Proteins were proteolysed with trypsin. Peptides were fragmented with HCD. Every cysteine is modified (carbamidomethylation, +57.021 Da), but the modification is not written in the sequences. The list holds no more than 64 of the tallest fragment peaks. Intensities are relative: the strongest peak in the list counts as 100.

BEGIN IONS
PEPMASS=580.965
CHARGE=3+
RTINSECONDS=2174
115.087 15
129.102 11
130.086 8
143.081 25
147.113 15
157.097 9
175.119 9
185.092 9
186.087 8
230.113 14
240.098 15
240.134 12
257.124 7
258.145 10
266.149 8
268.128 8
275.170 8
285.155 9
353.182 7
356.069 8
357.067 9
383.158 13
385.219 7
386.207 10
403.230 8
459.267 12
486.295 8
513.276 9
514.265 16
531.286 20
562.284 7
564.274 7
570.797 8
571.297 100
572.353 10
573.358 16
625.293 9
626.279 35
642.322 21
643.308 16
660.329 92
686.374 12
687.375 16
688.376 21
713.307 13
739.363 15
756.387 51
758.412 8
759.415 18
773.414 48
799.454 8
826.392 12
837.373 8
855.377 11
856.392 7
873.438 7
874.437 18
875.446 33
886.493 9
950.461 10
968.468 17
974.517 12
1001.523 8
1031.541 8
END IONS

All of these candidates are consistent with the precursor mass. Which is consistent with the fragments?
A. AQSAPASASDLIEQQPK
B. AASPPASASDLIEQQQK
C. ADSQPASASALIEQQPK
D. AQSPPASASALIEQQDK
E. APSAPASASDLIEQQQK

AASPPASASDLIEQQQK, choice B. A count of matched b and y ions gives 1 for A, 14 for B, 1 for C, 2 for D and 11 for E.

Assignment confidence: firm, 99%
Ions assigned: 571.297 -> y10-18^2, 660.329 -> y5, 756.387 -> y14^2, 773.414 -> y6, 143.081 -> b2, 642.322 -> y5-18, 531.286 -> y4, 968.468 -> b11, 514.265 -> y4-17, 643.308 -> y5-17, 147.113 -> y1, 115.087 -> a2, 230.113 -> b3, 855.377 -> b10, 129.102 -> y1-18, 386.207 -> y3-17, 950.461 -> b11-18, 258.145 -> y2-17, 185.092 -> internal-SP, 157.097 -> internal-SP-28, 886.493 -> y7, 513.276 -> y4-18, 1001.523 -> y8, 837.373 -> b10-18, 130.086 -> y1-17, 275.170 -> y2, 266.149 -> y4^2, 403.230 -> y3, 385.219 -> y3-18, 353.182 -> internal-ASPP, 564.274 -> b7-18, 257.124 -> internal-QQ